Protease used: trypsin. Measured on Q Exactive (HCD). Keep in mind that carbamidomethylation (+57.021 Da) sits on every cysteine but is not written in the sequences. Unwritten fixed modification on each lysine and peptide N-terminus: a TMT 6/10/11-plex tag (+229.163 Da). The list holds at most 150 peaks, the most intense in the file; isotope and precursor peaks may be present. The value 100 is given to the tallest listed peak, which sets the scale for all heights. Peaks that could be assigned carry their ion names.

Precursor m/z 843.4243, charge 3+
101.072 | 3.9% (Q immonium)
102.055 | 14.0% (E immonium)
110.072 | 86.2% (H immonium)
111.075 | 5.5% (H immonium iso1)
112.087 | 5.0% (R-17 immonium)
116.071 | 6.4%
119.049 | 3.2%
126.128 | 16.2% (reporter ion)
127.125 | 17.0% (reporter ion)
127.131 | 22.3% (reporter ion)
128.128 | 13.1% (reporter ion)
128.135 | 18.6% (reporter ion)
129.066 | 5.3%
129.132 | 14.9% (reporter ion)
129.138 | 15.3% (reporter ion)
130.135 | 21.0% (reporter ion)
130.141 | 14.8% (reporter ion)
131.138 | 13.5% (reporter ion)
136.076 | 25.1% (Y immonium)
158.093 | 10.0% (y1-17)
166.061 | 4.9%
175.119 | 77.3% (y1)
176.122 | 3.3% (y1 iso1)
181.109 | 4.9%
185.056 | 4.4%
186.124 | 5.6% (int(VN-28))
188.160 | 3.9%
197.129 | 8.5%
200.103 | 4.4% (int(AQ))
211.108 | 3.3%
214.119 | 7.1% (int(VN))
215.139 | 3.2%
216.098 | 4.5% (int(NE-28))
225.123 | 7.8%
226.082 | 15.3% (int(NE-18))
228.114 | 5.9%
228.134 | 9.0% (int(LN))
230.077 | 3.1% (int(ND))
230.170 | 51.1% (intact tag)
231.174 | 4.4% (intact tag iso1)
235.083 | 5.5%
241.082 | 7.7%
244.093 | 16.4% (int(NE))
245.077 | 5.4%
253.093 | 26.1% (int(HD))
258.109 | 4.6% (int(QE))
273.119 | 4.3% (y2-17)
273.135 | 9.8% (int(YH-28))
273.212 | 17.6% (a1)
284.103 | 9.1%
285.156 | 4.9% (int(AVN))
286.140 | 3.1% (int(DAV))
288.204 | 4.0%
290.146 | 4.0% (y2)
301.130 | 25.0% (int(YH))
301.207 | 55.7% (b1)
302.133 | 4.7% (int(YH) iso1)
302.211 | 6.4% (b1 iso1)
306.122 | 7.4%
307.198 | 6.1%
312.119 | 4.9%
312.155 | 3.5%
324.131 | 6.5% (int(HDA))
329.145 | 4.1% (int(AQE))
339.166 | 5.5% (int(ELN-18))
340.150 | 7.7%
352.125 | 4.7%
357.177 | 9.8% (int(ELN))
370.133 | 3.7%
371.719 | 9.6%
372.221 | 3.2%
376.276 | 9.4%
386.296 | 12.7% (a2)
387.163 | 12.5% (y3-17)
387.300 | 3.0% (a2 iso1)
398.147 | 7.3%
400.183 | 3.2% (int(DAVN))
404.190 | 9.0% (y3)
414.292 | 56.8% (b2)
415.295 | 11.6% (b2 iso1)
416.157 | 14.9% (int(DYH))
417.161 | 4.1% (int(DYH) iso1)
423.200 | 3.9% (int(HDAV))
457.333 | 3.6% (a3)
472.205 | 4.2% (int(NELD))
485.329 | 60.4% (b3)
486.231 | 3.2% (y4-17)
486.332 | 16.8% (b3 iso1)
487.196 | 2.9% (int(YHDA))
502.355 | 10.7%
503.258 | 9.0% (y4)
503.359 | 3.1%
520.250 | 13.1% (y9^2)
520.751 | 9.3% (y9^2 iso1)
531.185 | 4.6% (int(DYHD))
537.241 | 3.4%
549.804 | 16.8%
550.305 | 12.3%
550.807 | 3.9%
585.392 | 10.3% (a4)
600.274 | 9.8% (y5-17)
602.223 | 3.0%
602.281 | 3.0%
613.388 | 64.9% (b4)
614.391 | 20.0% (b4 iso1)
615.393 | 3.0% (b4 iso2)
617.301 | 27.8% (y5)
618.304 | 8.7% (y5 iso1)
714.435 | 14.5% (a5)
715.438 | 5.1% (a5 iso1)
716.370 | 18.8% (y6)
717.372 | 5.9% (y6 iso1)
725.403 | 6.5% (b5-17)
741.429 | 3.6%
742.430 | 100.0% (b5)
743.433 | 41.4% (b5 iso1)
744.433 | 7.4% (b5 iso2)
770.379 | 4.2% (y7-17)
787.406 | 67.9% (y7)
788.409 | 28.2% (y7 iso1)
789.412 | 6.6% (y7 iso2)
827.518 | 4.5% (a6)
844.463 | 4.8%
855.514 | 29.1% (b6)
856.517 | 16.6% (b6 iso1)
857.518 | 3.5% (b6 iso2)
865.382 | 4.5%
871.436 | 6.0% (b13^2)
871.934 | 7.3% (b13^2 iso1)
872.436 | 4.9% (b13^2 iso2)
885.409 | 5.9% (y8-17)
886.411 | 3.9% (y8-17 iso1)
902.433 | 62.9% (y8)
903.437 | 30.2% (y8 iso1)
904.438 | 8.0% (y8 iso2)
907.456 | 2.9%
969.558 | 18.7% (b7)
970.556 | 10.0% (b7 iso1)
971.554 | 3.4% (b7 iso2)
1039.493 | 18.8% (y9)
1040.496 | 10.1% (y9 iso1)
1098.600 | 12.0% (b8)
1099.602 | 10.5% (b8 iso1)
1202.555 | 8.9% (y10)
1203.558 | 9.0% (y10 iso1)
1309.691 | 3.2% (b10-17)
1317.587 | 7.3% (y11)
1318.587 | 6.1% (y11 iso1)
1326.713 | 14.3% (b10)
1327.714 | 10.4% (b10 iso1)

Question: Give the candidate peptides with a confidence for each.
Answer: AIAQELNELDYHDAVNVNDR (prob. 0.99)

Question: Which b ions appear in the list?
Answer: b1, b2, b3, b4, b5, b6, b7, b8, b10 and b13.

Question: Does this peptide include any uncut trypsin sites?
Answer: Zero missed sites.

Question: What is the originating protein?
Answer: Alpha-actinin-2 (Actn2, Q9JI91), residues 463 to 482.

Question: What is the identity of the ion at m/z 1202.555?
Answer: The identity of the m/z 1202.555 peak is y10: the last 10 residues (YHDAVNVNDR), charge 1+.